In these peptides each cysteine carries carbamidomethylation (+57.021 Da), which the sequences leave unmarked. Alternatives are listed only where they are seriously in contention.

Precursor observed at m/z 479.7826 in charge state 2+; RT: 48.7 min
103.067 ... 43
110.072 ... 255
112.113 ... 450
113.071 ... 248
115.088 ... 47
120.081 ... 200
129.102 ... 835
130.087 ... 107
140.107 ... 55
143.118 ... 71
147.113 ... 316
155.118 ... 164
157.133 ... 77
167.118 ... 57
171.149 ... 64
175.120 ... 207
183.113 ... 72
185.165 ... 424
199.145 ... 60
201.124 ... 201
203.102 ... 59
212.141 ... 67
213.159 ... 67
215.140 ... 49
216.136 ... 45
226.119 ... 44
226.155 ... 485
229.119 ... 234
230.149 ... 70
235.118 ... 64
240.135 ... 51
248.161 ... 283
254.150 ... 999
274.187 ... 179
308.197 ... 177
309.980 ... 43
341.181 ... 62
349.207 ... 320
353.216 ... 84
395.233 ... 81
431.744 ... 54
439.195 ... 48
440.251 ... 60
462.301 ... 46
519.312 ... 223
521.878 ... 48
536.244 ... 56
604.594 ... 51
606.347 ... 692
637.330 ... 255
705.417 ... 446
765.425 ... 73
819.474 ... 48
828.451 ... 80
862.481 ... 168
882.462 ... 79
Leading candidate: [Delta:H(2)C(2)]-INVSGLTTK
Certainty: good, 85%
Other possibilities: another sequence or form, speculative, 15%
Intensity explained: 56%
Backbone bonds with an ion: 7 of 8
Protein's organism: Homo sapiens
Neutral mass: 957.551 Da
Residues whose order the peaks leave open: G5-L6
What each peak is: b2 = 254.15 | y1-18 = 129.10 | y6 = 606.35 | a2 = 226.16 | a1 = 112.11 | y7 = 705.42 | y3 = 349.21 | y1 = 147.11 | y2 = 248.16 | y5 = 519.31 | y1-17 = 130.09 | b3 = 353.22 | y2-18 = 230.15 | b4 = 440.25 | int TT = 203.10 | b1 = 140.11 | int LT = 215.14

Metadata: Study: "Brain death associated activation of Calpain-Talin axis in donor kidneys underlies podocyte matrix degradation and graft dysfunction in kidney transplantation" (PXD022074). Sample species: Homo sapiens. Experimental condition: run type: fraction series; material: kidney cortex biopsy, pooled; fraction: gel slice 15. Protease: trypsin. The experiment used Q Exactive HF as its mass spectrometer.